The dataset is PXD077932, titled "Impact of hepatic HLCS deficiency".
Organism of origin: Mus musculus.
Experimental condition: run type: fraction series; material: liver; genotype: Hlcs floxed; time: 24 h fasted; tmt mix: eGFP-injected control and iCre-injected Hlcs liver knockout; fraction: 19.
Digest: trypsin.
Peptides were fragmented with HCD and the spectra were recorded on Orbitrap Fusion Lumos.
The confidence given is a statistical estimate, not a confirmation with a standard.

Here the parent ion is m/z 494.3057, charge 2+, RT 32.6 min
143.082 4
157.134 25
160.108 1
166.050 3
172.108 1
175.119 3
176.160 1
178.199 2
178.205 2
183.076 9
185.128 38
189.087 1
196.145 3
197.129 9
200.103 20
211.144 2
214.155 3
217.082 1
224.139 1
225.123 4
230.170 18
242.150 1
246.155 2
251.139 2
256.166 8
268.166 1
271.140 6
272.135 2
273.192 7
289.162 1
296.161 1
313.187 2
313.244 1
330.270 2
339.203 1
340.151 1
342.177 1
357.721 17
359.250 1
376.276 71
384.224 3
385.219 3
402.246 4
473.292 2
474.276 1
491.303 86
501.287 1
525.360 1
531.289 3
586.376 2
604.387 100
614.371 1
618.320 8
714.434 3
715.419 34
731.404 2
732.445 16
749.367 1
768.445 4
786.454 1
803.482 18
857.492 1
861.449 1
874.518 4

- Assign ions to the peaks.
  376.276: y1, 491.303: y2, 604.387: y3, 732.445: y4, 803.482: y5, 402.246: y5^2, 874.518: y6, 185.128: b2, 256.166: b3, 384.224: b4, 359.250: y1-NH3, 473.292: y2-H2O, 474.276: y2-NH3, 586.376: y3-H2O, 714.434: y4-H2O, 715.419: y4-NH3, 357.721: y4-H2O^2, 786.454: y5-NH3, 857.492: y6-NH3, 157.134: a2, 143.082: internal-AA, 172.108: internal-AQ-CO, 200.103: internal-AQ, 214.155: internal-QL-CO, 242.150: internal-QL, 271.140: internal-AAQ, 313.187: internal-AQL, 230.170: cleaved tag

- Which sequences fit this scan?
  LAAQLDK(tmt)
Probability correct: 99%
Runners-up: none

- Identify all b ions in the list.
  b2, b3 and b4.

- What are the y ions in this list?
  y1, y2, y3, y4, y5 and y6.

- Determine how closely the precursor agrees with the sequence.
  The calculated m/z is 494.3054, so the error is +0.5 ppm.

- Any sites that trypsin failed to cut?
  No missed cleavages.